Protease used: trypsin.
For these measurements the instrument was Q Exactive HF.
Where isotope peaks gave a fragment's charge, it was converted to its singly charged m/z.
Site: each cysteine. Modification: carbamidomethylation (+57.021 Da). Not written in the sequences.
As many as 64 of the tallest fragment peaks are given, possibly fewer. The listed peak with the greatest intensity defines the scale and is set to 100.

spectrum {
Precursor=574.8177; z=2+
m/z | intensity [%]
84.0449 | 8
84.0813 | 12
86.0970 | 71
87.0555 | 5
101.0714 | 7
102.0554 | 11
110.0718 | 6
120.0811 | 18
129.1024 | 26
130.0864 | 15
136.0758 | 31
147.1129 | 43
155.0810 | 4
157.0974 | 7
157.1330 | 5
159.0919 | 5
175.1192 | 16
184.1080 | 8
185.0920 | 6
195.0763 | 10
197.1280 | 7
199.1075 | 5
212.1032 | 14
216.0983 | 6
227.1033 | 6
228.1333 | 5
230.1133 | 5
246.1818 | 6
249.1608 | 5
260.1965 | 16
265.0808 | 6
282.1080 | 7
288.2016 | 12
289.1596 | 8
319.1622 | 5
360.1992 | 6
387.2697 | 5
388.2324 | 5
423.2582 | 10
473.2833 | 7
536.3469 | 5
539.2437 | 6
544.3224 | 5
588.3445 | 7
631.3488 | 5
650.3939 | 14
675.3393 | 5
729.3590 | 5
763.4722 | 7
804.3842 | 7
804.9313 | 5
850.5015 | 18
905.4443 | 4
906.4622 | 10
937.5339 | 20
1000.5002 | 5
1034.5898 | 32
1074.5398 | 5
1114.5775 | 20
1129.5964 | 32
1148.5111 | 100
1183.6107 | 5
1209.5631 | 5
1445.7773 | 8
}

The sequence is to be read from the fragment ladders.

The precursor, m/z 574.8177 with charge state 2+, has neutral mass 1147.621 Da.

From a start of water plus a proton (19.018), the y ions read from the C-terminal end:
y1 147.1129: +128.0951 = K
y2 260.1965: +113.0836 = L/I
y3 423.2582: +163.0617 = Y
y4 536.3469: +113.0887 = L/I
y5 650.3939: +114.0470 = N
y6 763.4722: +113.0783 = L/I
y7 850.5015: +87.0293 = S
y8 937.5339: +87.0324 = S
y9 1034.5898: +97.0559 = P
The last y ion falls 114.04 short of MH+, which corresponds to N

The peptide in the match is NPSSLNLYLK, at 1147.624 Da by calculation. The steps do not tell L from I, so the letters chosen there are not shown by the ladders.

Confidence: confident
Peak labels: 86.0970 (imm. L/I), 147.1129 (y(1)), 1034.5898 (y(9)), 136.0758 (imm. Y), 129.1024 (y(1)-H2O), 937.5339 (y(8)), 850.5015 (y(7)), 260.1965 (y(2)), 130.0864 (y(1)-NH3), 650.3939 (y(5)), 212.1032 (b(2)), 84.0813 (imm. K-NH3), 195.0763 (b(2)-NH3), 423.2582 (y(3)), 184.1080 (a(2)), 763.4722 (y(6)), 157.0974 (int PS-CO), 282.1080 (b(3)-NH3), 185.0920 (int PS), 228.1333 (int LN), 536.3469 (y(4)), 87.0555 (a(1))